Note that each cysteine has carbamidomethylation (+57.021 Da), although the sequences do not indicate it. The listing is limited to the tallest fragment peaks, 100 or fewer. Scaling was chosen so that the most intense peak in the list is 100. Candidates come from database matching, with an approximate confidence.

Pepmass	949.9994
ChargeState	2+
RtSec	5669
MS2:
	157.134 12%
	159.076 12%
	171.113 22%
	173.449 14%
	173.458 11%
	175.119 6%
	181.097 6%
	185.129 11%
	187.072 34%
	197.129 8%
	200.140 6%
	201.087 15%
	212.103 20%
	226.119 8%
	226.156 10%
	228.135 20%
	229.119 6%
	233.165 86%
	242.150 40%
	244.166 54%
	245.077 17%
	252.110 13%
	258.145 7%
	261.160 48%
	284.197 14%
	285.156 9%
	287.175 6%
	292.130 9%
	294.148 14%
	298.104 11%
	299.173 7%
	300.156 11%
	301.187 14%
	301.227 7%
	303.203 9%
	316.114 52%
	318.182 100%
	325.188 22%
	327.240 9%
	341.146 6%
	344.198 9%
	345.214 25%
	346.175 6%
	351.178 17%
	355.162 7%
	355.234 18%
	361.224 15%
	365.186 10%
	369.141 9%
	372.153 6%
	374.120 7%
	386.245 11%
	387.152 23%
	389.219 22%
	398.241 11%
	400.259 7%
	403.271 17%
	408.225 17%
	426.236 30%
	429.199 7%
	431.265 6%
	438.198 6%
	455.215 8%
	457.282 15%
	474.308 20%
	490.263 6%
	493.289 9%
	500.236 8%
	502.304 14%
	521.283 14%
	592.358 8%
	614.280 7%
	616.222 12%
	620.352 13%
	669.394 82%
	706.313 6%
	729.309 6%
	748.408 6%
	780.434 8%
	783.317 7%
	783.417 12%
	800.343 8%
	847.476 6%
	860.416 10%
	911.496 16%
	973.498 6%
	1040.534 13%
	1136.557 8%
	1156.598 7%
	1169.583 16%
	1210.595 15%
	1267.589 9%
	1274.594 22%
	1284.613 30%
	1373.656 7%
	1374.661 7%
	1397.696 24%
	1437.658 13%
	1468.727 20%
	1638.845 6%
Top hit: FIGLALDEENQPNLTPK, very strong
Modifications: none
Chemical formula: C85H135N21O28
Calculated mass: 1897.9785 Da
Precursor error: +3.0 ppm
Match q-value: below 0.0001
Source protein: Flavodoxin (HMPREF0397_0602, D5RBL7)
Location: 145-161
Species: Fusobacterium nucleatum
Neutral mass: 1897.984 Da
Stretches of unproven order: F1-I2, N10-Q11, P12-L14, P16-K17
What each peak is:
318.182 → b3
233.165 → a2
669.394 → y6
244.166 → y2
261.160 → b2
242.150 → int GLA
426.236 → int PNLT
1284.613 → y11
345.214 → y3
1397.696 → y12
325.188 → int PNL
1468.727 → y13
474.308 → a5
355.234 → int IGLA
403.271 → a4
1169.583 → y10
911.496 → y8
502.304 → b5
284.197 → int IGL
1040.534 → y9
300.156 → int ALD
226.156 → y2-18
1267.589 → y11-17
780.434 → y7-17
429.199 → int ALDE
374.120 → int DEE
372.153 → int ENQ
1638.845 → y15
431.265 → b4

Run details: organism=Fusobacterium nucleatum subsp. nucleatum ATCC 23726. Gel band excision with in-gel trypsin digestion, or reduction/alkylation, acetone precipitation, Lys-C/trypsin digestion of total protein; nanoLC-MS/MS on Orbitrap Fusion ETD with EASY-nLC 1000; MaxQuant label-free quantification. Conditions of this sample: strain: ATCC 23726; material: cells; genome: NZ_CP028109.1. The digesting enzyme was trypsin. Recorded with HCD fragmentation (instrument: Orbitrap Fusion).